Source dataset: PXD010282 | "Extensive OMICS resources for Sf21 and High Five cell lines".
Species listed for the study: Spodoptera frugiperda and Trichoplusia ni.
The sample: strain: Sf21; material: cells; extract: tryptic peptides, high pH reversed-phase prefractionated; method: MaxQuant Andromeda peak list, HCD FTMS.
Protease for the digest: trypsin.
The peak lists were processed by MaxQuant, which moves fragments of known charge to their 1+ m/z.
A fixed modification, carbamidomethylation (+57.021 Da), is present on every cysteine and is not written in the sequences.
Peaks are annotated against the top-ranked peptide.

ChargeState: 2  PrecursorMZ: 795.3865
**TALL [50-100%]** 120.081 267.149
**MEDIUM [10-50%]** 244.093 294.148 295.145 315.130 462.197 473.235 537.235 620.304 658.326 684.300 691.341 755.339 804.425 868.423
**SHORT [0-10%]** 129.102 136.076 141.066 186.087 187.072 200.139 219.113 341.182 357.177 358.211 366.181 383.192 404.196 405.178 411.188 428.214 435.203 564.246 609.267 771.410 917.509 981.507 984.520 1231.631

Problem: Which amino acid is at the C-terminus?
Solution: Lysine, written K.

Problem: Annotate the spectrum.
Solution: 294.148 (y2), 537.235 (y4), 684.300 (y5), 755.339 (y6), 868.423 (y7), 981.507 (y8), 295.145 (b2), 366.181 (b3), 609.267 (b5), 129.102 (y1-H2O), 358.211 (y3-CH4SO), 404.196 (y3-H2O), 405.178 (y3-NH3), 473.235 (y4-CH4SO), 620.304 (y5-CH4SO), 691.341 (y6-CH4SO), 804.425 (y7-CH4SO), 917.509 (y8-CH4SO), 1231.631 (y11-CH4SO), 267.149 (a2), 186.087 (int. AN), 219.113 (int. FA), 244.093 (int. NE), 315.130 (int. ANE), 357.177 (int. NEL), 428.214 (int. ANEL), 462.197 (int. FANE), 120.081 (imm(F))

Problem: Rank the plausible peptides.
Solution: FFANELIAFDQM[Oxidation]K
Confidence in the match: confident, 99%

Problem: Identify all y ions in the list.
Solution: y2, y4, y5, y6, y7 and y8.